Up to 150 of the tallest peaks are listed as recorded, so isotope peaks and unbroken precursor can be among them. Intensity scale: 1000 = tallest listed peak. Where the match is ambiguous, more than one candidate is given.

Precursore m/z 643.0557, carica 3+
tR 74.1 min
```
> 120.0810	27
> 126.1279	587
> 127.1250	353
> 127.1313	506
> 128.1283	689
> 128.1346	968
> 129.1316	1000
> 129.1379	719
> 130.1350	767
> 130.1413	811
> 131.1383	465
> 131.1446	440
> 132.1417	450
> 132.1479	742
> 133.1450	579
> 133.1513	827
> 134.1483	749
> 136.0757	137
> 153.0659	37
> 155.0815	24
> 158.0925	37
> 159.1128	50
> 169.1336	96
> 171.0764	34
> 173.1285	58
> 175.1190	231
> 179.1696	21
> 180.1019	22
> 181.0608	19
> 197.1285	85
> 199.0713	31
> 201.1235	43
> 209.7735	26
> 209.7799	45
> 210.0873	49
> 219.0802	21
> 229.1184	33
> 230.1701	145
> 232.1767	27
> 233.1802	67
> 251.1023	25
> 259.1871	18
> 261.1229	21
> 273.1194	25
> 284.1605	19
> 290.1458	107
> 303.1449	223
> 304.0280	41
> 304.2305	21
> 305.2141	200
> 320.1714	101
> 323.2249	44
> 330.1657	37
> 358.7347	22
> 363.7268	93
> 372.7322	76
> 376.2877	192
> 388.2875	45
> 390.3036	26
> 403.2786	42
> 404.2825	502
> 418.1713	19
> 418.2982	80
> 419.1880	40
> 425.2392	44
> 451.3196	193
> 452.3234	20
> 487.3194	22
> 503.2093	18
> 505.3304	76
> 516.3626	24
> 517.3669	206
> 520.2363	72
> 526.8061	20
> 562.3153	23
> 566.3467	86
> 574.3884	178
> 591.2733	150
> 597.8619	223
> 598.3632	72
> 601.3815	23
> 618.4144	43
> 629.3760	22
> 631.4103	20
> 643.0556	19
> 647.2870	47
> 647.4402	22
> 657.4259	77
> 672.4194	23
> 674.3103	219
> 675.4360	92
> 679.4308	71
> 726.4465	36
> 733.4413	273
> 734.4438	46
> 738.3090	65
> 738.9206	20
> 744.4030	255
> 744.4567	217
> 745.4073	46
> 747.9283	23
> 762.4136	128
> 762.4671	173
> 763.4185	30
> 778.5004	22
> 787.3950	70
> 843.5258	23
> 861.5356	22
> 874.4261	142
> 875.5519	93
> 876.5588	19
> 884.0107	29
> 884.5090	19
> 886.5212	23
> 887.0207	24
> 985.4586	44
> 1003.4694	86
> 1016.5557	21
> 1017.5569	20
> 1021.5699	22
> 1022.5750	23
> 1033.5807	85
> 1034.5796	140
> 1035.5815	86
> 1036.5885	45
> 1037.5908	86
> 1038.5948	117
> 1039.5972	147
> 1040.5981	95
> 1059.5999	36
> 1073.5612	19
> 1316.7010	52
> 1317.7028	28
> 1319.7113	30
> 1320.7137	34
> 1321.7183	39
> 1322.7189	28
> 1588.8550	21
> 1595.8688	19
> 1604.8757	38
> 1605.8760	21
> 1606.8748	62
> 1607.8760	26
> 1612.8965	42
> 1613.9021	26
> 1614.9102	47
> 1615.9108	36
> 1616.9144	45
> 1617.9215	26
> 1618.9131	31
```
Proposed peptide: [TMTpro]-VTLDYRPVIDK[TMTpro], very strong
Calculated monoisotopic mass: 1926.1435 Da
Precursor error: +0.9 ppm
Matched intensity: 67%
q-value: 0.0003
Organism: Rattus norvegicus
Precursor neutral mass: 1926.145 Da
Order taken from the database: Y5-R6
Labelled peaks:
mz,ion
129.1316,reporter
128.1346,reporter
133.1513,reporter
130.1413,reporter
130.1350,reporter
134.1483,reporter
132.1479,reporter
129.1379,reporter
128.1283,reporter
126.1279,reporter
133.1450,reporter
127.1313,reporter
404.2825,b1
131.1383,reporter
132.1417,reporter
131.1446,reporter
127.1250,reporter
733.4413,b4
597.8619,y7 2+
305.2141,cleaved tag
451.3196,y1
376.2877,a1
136.0757,imm(Y)
875.5519,y5
566.3467,y2
505.3304,b2
598.3632,y7 2+ 13C
679.4308,y3
734.4438,b4 13C
425.2392,internal PVID
618.4144,b3
330.1657,internal TLD
778.5004,y4
487.3194,b2-H2O
738.9206,b10 2+
452.3234,y1 13C
526.8061,b6 2+
643.0556,parent 3+
876.5588,y5 13C

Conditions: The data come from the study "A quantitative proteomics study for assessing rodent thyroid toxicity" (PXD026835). The biological source of the sample is Rattus norvegicus. Recorded for this sample: strain: Wistar (RjHan:WI), male; material: liver; fraction: 2. The proteins had been digested by trypsin. Spectra were acquired by HCD fragmentation; the instrument was Q Exactive HF.